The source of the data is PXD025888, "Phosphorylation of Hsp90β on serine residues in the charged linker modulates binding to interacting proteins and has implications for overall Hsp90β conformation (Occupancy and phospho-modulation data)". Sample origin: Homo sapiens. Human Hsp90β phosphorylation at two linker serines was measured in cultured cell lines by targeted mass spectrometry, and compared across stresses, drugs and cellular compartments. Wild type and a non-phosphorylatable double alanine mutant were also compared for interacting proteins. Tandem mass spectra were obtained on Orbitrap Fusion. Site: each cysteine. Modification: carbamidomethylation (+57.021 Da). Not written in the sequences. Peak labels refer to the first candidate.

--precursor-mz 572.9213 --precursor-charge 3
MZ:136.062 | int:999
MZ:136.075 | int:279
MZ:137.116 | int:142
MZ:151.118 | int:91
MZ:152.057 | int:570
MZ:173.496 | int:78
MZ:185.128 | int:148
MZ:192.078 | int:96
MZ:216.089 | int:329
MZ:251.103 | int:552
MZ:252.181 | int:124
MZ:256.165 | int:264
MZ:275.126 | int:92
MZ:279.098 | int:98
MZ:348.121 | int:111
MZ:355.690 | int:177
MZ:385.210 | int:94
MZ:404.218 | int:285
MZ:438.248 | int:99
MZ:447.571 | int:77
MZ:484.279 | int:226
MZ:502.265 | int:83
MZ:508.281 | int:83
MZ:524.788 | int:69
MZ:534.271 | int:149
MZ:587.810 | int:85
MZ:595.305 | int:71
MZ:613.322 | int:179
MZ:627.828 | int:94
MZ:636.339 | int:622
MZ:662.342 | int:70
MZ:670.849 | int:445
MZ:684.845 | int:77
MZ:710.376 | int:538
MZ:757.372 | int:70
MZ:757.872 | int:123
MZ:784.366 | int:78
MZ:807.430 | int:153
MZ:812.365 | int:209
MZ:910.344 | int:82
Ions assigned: 185.128 y1 +R[+10.0083]; 256.165 y2 +A; 385.210 y3 +E; 484.279 y4 +V; 613.322 y5 +E; 710.376 y6 +P; 355.690 y6^2; 807.430 y7 +P; 404.218 y7^2; 587.810 y10^2 +SR[+10.0083]N; 636.339 y11^2 +P; 279.098 b2 +DY; 910.344 b7; 595.305 y5-H2O; 627.828 y11-NH3^2; 670.849 y12-H3PO4^2; 348.121 b3-H3PO4; 812.365 b7-H3PO4; 251.103 a2; 136.075 Imm-Y
First choice: DYS[+79.9663]PSR[+10.0083]NPPEVEAR[+10.0083] - 0.99
Modified residues: phosphorylation on S3, a heavy SILAC label on R6 and a heavy SILAC label on R14
Chemical formula: C56[13C]12H106N13[15N]8O28P
Calculated mass: 1715.7419 Da
Intensity explained: 57%
Bond coverage: 10 of 13
Protein match: Fibrosin-1-like protein (FBRSL1, Q9HCM7)
Organism: Homo sapiens
Measured neutral mass: 1715.742 Da